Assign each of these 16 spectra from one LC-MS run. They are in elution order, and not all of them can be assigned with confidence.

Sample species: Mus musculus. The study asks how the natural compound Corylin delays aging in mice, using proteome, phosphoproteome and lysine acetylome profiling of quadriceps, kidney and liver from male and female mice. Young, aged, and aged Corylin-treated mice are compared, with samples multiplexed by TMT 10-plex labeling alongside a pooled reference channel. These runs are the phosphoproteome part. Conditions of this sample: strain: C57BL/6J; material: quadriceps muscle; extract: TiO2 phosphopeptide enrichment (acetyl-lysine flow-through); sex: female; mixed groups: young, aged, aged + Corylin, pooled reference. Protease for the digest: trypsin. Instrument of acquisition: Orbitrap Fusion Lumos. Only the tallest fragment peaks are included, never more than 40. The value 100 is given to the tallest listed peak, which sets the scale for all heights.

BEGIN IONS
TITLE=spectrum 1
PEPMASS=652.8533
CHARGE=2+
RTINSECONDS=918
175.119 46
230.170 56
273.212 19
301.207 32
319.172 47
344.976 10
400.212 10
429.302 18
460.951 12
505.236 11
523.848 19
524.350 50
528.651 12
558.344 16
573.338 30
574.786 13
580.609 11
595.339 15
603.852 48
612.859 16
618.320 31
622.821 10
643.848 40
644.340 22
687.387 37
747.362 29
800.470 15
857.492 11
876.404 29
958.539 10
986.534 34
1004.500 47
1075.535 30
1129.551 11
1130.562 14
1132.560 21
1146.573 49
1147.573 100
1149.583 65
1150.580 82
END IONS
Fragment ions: 175.119 (y1), 230.170 (intact tag), 319.172 (y3), 429.302 (b2), 505.236 (y5), 558.344 (b3), 618.320 (y6), 643.848 (parent-H2O^2), 644.340 (parent-NH3^2), 687.387 (b4), 747.362 (y7), 800.470 (b5), 857.492 (b6), 876.404 (y8), 958.539 (a7), 986.534 (b7)
Ranked matches:
#1 AK(tmt)EELGEGSR [99%]
Order not fixed by the main ion series: A1-K2, G8-S9

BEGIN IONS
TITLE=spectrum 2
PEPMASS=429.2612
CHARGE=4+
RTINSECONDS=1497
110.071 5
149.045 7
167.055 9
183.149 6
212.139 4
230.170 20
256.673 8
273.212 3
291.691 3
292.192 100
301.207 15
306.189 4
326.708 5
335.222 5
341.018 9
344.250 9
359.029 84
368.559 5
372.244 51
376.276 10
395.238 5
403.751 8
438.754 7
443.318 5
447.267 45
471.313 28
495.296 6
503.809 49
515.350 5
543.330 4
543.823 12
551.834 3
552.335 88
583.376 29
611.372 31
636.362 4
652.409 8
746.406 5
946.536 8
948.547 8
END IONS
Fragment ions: 110.071 (Imm-H), 230.170 (intact tag), 273.212 (a1), 301.207 (b1), 326.708 (y3-NH3^2), 335.222 (y3^2), 344.250 (a2), 368.559 (y7^3), 372.244 (b2), 376.276 (y1), 395.238 (y4-NH3^2), 403.751 (y4^2), 438.754 (y5-NH3^2), 443.318 (a3), 447.267 (y5^2), 471.313 (b3), 495.296 (y6-NH3^2), 503.809 (y6^2), 515.350 (y2-NH3), 543.330 (y7-H2O^2), 543.823 (y7-NH3^2), 552.335 (y7^2), 583.376 (a5), 611.372 (b5), 652.409 (y3-NH3)
Ranked matches:
#1 (tmt)-AAVS(-h2o)APLSHHRK(tmt) [90%]
Order not fixed by the main ion series: S4-A5, H10-R11

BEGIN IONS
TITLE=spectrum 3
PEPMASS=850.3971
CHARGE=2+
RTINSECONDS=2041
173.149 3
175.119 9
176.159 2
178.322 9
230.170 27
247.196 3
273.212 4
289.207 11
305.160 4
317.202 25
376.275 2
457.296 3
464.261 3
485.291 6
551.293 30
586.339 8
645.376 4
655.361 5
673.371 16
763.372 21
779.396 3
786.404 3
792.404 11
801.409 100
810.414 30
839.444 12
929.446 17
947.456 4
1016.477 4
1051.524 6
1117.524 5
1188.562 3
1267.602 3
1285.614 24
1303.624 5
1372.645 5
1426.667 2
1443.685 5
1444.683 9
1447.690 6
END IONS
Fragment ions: 175.119 (y1), 230.170 (intact tag), 289.207 (a1), 305.160 (y2-NH3), 317.202 (b1), 457.296 (a3), 464.261 (y4), 485.291 (b3), 551.293 (y5), 586.339 (b4), 645.376 (a5), 655.361 (b5-H2O), 673.371 (b5), 763.372 (y7), 801.409 (parent-H3PO4^2), 839.444 (b7-H3PO4), 929.446 (y9-H3PO4), 1051.524 (b9-H3PO4), 1117.524 (y11-H3PO4), 1188.562 (y12-H3PO4), 1285.614 (y13-H3PO4)
Ranked matches:
#1 (tmt)-SPATSPS(ph)PDSAAFR [90%]
#2 (tmt)-SPATS(ph)PSPDSAAFR [10%]
These differ only in where the modification sits.
Peptide ends: one end was not made by the enzyme | Order not fixed by the main ion series: P2-A3, P6-S7, P8-D9, A11-F13

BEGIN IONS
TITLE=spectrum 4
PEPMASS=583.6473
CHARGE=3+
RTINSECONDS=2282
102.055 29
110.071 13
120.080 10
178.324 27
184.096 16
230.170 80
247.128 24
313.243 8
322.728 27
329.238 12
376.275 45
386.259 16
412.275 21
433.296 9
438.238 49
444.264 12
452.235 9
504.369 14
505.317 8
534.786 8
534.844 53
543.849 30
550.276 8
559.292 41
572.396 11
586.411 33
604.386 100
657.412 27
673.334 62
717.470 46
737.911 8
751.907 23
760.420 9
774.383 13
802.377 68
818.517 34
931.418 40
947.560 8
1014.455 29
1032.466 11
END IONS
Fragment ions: 102.055 (Imm-E), 230.170 (intact tag), 329.238 (b1), 376.275 (y1), 444.264 (b2), 559.292 (b3), 604.386 (y2), 673.334 (b4), 717.470 (y3), 774.383 (a5), 802.377 (b5), 818.517 (y4), 931.418 (b6), 947.560 (y5), 1014.455 (b7-H2O), 1032.466 (b7)
Ranked matches:
#1 (tmt)-VDDNEETIK(succ)K(tmt) [90%]
Order not fixed by the main ion series: none

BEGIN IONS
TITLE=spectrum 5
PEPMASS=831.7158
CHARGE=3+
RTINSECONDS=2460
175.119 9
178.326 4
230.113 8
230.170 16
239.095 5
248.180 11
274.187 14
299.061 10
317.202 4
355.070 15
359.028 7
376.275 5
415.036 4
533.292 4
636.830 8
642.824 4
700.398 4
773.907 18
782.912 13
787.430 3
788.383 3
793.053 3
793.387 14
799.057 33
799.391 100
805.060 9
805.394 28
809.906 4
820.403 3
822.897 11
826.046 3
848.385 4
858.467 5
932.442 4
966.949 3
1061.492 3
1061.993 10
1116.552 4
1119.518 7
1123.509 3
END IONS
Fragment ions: 175.119 (y1), 230.170 (intact tag), 274.187 (y2), 317.202 (b1), 533.292 (b3-H2O), 636.830 (y11^2), 700.398 (y6), 787.430 (y7), 788.383 (y14^2), 799.057 (parent-H3PO4^3), 820.403 (b6-H3PO4), 826.046 (parent-NH3^3), 848.385 (b14-H3PO4^2), 858.467 (y8), 1061.492 (b18-H3PO4^2), 1116.552 (y10), 1123.509 (b9-H3PO4)
Ranked matches:
#1 (tmt)-SFSAS(ph)Q(deam)STDREEASPVTEVR [90%]
Order not fixed by the main ion series: F2-Q6, S7-D9, P15-E18

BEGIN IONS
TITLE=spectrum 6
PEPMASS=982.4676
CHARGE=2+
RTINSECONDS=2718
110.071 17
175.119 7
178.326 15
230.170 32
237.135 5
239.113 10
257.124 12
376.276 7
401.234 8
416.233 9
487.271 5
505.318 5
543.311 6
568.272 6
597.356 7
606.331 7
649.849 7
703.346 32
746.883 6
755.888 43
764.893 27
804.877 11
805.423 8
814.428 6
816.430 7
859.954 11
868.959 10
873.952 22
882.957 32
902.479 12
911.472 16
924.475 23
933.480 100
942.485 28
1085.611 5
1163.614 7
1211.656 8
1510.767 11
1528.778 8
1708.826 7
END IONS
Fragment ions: 110.071 (Imm-H), 230.170 (intact tag), 237.135 (internal-VH), 239.113 (y2-H2O), 257.124 (y2), 416.233 (b2), 487.271 (b3), 543.311 (b8^2), 568.272 (y5), 606.331 (b10-H3PO4^2), 649.849 (b11-H3PO4^2), 703.346 (b5), 755.888 (b13-H3PO4^2), 804.877 (b13^2), 805.423 (b14-H3PO4^2), 816.430 (b6), 873.952 (b15-H3PO4^2), 933.480 (parent-H3PO4^2), 1085.611 (b8), 1163.614 (y11-H3PO4), 1211.656 (b10-H3PO4), 1510.767 (b13-H3PO4)
Ranked matches:
#1 (tmt)-GEATDLLRGS(ph)SPDVHT [85%]
#2 (tmt)-GEATDLLRGSS(ph)PDVHT [15%]
These differ only in where the modification sits.
Peptide ends: one end was not made by the enzyme | Order not fixed by the main ion series: G1-E2, T4-D5, L7-R8, G9-S11, P12-D13, H15-T16

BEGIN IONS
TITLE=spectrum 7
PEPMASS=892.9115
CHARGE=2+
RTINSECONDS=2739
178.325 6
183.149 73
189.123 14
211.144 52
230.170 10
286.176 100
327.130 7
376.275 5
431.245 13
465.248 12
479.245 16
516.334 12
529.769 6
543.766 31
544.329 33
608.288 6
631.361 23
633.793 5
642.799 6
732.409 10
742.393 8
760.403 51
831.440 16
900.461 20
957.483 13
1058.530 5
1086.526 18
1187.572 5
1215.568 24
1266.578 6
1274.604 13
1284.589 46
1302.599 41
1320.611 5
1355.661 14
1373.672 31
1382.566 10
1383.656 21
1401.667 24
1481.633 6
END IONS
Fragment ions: 183.149 (internal-PL-CO), 189.123 (y2), 211.144 (internal-PL), 230.170 (intact tag), 286.176 (y3), 431.245 (b3), 516.334 (a4), 544.329 (b4), 631.361 (b5), 732.409 (a6), 742.393 (b6-H2O), 760.403 (b6), 831.440 (b7), 900.461 (b8-H3PO4), 957.483 (b9-H3PO4), 1086.526 (b10-H3PO4), 1215.568 (b11-H3PO4), 1302.599 (b12-H3PO4), 1382.566 (b12-H2O), 1401.667 (b13-H3PO4), 1481.633 (b13-H2O)
Ranked matches:
#1 (tmt)-GGSISEAS(ph)GEESVPLG [99%]
Peptide ends: one end was not made by the enzyme | Order not fixed by the main ion series: G1-S3, S8-V13, L15-G16

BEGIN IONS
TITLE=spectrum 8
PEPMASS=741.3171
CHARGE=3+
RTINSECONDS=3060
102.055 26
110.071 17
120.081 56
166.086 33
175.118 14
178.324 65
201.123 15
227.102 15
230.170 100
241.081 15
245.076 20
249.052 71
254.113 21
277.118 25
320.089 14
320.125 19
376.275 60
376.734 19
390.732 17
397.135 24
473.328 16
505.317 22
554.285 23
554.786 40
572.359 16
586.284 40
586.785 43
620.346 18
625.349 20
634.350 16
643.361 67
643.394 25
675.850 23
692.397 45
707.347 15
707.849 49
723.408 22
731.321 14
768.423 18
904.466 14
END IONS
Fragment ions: 102.055 (Imm-E), 110.071 (Imm-H), 120.081 (Imm-F), 166.086 (y1), 230.170 (intact tag), 277.118 (y2-H2O), 390.732 (b5^2), 572.359 (b3), 586.284 (b8^2), 586.785 (b8^2+i), 643.394 (b4), 707.347 (b10^2), 707.849 (b10^2+i)
Ranked matches:
#1 (tmt)-TLQAHM(ox)EDLETS(ph)EDEF via the M+2 peak [45%]
#2 (tmt)-TLQAHM(ox)EDLET(ph)SEDEF via the M+2 peak [25%]
These differ only in where the modification sits.

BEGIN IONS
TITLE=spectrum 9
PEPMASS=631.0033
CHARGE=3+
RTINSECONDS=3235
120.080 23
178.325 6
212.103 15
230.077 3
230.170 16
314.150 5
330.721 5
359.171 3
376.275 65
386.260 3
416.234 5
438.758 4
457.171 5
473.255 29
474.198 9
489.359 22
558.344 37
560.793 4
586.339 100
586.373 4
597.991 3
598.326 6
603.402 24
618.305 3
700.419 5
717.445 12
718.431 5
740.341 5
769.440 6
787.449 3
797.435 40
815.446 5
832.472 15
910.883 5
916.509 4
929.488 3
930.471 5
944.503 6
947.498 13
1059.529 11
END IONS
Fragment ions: 120.080 (Imm-F), 212.103 (internal-PN), 230.077 (internal-N(deam)N), 230.170 (intact tag), 359.171 (internal-PNF), 376.275 (y1), 416.234 (b2), 473.255 (b3), 474.198 (internal-PNFD), 489.359 (y2), 558.344 (a4), 586.339 (b4), 586.373 (y3-NH3), 603.402 (y3), 700.419 (y4-NH3), 717.445 (y4), 769.440 (a6), 797.435 (b6), 815.446 (y5-NH3), 832.472 (y5), 916.509 (a7), 929.488 (y6-H2O), 930.471 (y6-NH3), 944.503 (b7), 947.498 (y6), 1059.529 (b8)
Ranked matches:
#1 (tmt)-GEGLPNFDN(deam)NNIK(tmt) [60%]
#2 (tmt)-GEGLPNFDNN(deam)NIK(tmt) [35%]
These differ only in where the modification sits.

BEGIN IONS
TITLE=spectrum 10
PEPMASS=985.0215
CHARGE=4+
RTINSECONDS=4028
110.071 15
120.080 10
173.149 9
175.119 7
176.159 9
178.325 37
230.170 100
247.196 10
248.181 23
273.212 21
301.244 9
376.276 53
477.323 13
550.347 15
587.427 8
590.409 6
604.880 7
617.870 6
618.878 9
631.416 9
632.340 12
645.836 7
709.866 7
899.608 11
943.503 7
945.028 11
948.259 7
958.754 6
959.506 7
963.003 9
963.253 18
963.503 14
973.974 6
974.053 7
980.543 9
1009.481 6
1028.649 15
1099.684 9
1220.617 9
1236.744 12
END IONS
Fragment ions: 110.071 (Imm-H), 230.170 (intact tag), 376.276 (y1), 550.347 (b6^2), 587.427 (b1), 618.878 (b7^2), 899.608 (b4), 1028.649 (b5), 1099.684 (b6), 1236.744 (b7)
Ranked matches:
#1 (tmt)-K(tmt)ALQEAHQQTLDDLQAEEDK(tmt)VNSLS(ph)K(tmt) via the M+2 peak [30%]
#2 (tmt)-K(tmt)ALQEAHQQTLDDLQAEEDK(tmt)VNS(ph)LSK(tmt) via the M+2 peak [15%]
#3 (tmt)-K(tmt)ALQEAHQQT(ph)LDDLQAEEDK(tmt)VNSLSK(tmt) via the M+2 peak [10%]
#4 (tmt)-K(tmt)ALQEAHQQTLDDLQ(deam)AEEDK(tmt)VNS(ph)LSK(tmt) via the M+1 peak [10%]

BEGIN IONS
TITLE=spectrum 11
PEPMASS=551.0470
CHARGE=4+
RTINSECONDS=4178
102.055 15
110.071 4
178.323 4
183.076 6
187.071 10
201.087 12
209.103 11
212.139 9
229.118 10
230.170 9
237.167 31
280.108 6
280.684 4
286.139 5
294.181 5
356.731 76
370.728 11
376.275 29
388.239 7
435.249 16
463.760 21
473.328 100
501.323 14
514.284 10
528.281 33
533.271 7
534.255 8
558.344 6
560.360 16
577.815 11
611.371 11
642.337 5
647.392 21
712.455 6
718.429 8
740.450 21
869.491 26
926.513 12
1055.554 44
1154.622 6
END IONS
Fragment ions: 102.055 (Imm-E), 183.076 (internal-EA-H2O), 187.071 (internal-EG), 201.087 (internal-EA), 229.118 (internal-EV), 230.170 (intact tag), 237.167 (y2^2), 280.684 (y3^2), 286.139 (internal-GEV), 376.275 (y1), 388.239 (b2), 473.328 (y2), 501.323 (b3), 558.344 (b4), 560.360 (y3), 647.392 (y4), 712.455 (a6), 718.429 (y5), 740.450 (b6), 869.491 (b7), 926.513 (b8), 1055.554 (b9), 1154.622 (b10)
Ranked matches:
#1 (tmt)-ASLGS(-h2o)LEGEVEAEASSPK(tmt) [85%]
Order not fixed by the main ion series: A1-S2, S5-L6, E11-E13

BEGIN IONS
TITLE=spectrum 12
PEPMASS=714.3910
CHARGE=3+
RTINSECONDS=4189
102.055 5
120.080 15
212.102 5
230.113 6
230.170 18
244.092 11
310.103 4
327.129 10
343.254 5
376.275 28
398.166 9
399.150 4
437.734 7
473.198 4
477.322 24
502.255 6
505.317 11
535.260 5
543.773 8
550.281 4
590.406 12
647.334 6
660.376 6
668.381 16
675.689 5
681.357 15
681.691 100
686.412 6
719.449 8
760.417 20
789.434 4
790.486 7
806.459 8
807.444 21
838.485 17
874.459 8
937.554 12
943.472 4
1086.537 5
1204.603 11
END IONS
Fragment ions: 102.055 (Imm-E), 120.080 (Imm-F), 230.170 (intact tag), 343.254 (b1), 376.275 (y1), 398.166 (internal-PNAD), 477.322 (y2), 590.406 (y3), 660.376 (b4), 719.449 (y4), 789.434 (b5-H2O), 790.486 (y5), 807.444 (b5), 937.554 (y6), 1204.603 (b9)
Ranked matches:
#1 (tmt)-LSQ(deam)TFPNADFAEITK(tmt) [95%]
Order not fixed by the main ion series: S2-T4, P6-D9

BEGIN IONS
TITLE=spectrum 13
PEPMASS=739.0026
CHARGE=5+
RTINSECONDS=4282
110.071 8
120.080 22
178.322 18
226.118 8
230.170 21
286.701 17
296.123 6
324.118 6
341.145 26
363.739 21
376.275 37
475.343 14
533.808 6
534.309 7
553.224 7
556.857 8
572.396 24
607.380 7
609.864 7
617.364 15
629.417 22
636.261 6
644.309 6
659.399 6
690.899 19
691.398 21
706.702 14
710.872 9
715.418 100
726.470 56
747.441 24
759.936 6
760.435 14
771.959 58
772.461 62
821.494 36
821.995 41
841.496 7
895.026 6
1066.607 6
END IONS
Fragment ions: 120.080 (Imm-F), 226.118 (internal-PQ), 230.170 (intact tag), 286.701 (y3^2), 341.145 (internal-DPQ), 363.739 (y5^2), 376.275 (y1), 475.343 (y2), 533.808 (y8^2), 534.309 (y8^2+i), 553.224 (internal-PDPQD), 556.857 (b6^2), 572.396 (y3), 607.380 (b7^2), 629.417 (y4), 715.418 (b9^2), 726.470 (y5), 771.959 (b10^2), 772.461 (b10^2+i), 821.494 (b11^2), 821.995 (b11^2+i), 841.496 (y6), 895.026 (b12^2), 1066.607 (y8)
Ranked matches:
#1 (tmt)-VK(tmt)PLSETTDLVFTGVSVT(ph)PDPQDPGPVK(tmt) [55%]
#2 (tmt)-VK(tmt)PLSETTDLVFTGVS(ph)VTPDPQDPGPVK(tmt) [25%]
#3 (tmt)-VK(tmt)PLSETTDLVFT(ph)GVSVTPDPQDPGPVK(tmt) [10%]
These differ only in where the modification sits.

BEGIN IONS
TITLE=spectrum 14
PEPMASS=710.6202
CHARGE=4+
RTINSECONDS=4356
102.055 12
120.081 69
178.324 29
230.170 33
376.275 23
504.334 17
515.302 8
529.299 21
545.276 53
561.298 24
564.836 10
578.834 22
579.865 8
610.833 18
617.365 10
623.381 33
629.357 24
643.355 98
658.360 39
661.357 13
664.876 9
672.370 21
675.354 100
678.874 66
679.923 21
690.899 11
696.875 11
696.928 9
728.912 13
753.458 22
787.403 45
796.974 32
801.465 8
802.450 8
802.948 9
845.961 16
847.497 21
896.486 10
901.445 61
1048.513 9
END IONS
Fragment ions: 102.055 (Imm-E), 120.081 (Imm-F), 230.170 (intact tag), 376.275 (y1), 504.334 (y2), 545.276 (b3), 579.865 (y6-H3PO4^2), 623.381 (y7-H3PO4^2), 658.360 (b4), 672.370 (y7^2), 679.923 (y8-H3PO4^2), 728.912 (y8^2), 753.458 (y9-H3PO4^2), 787.403 (b5), 796.974 (y10-H3PO4^2), 801.465 (y5-H3PO4), 802.450 (y9^2), 802.948 (y9^2+i), 845.961 (y10^2), 847.497 (y11-H3PO4^2), 896.486 (y11^2), 901.445 (b6), 1048.513 (b7)
Ranked matches:
#1 (tmt)-EADIQ(deam)NFTSFISK(tmt)DS(ph)IQK(tmt) [80%]
#2 (tmt)-EADIQN(deam)FTSFISK(tmt)DS(ph)IQK(tmt) [10%]

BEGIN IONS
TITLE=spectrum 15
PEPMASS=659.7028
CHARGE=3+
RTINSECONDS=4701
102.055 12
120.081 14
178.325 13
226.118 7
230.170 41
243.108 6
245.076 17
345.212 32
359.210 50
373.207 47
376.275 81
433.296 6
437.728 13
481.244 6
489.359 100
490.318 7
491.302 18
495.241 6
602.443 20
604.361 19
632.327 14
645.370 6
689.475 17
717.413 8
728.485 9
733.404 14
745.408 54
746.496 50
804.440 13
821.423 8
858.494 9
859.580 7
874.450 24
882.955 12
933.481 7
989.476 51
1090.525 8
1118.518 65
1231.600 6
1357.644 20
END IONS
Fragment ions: 102.055 (Imm-E), 120.081 (Imm-F), 230.170 (intact tag), 245.076 (internal-ED), 376.275 (y1), 489.359 (y2), 602.443 (y3), 689.475 (y4), 717.413 (a5), 728.485 (y5-H2O), 745.408 (b5), 746.496 (y5), 859.580 (y6), 874.450 (b6), 989.476 (b7), 1090.525 (a8), 1118.518 (b8), 1231.600 (b9), 1357.644 (b11-H2O)
Ranked matches:
#1 (tmt)-S(-h2o)GFIEEDELGSILK(tmt) [75%]
#2 (tmt)-SGFIE(-h2o)EDELGSILK(tmt) [10%]
These differ only in where the modification sits.

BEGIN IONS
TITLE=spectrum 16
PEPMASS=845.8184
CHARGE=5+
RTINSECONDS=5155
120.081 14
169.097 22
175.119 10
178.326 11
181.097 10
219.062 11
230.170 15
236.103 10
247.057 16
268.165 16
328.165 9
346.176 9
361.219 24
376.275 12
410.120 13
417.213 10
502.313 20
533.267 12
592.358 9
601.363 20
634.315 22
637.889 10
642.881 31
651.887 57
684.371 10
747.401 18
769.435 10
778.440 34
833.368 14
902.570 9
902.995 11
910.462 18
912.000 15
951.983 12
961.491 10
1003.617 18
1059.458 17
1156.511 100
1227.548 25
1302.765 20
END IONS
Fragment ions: 120.081 (Imm-F), 169.097 (internal-AP), 175.119 (y1), 219.062 (internal-PC(mmts)-CO), 230.170 (intact tag), 247.057 (internal-PC(mmts)), 268.165 (internal-PAV), 328.165 (internal-PTF-H2O), 346.176 (internal-PTF), 361.219 (y3), 410.120 (internal-PC(mmts)Y), 417.213 (internal-PTFA), 502.313 (b5^2), 533.267 (y5), 592.358 (b7-H2O^2), 601.363 (b7^2), 634.315 (y6), 642.881 (b8-H2O^2), 651.887 (b8^2), 747.401 (y7), 778.440 (b11-H3PO4^2), 902.570 (b4), 910.462 (y8), 1003.617 (b5), 1059.458 (y9), 1156.511 (y10), 1227.548 (y11), 1302.765 (b8)
Ranked matches:
#1 (tmt)-SK(tmt)VETPTTPSS(ph)PSTPTFAPAVC(mmts)LLAPC(mmts)YLTGDSVR via the M+1 peak [60%]
#2 (tmt)-SK(tmt)VETPTTPS(ph)SPSTPTFAPAVC(mmts)LLAPC(mmts)YLTGDSVR via the M+1 peak [15%]
#3 (tmt)-SK(tmt)VETPTTPSSPST(ph)PTFAPAVC(mmts)LLAPC(mmts)YLTGDSVR via the M+1 peak [5%]
These differ only in where the modification sits.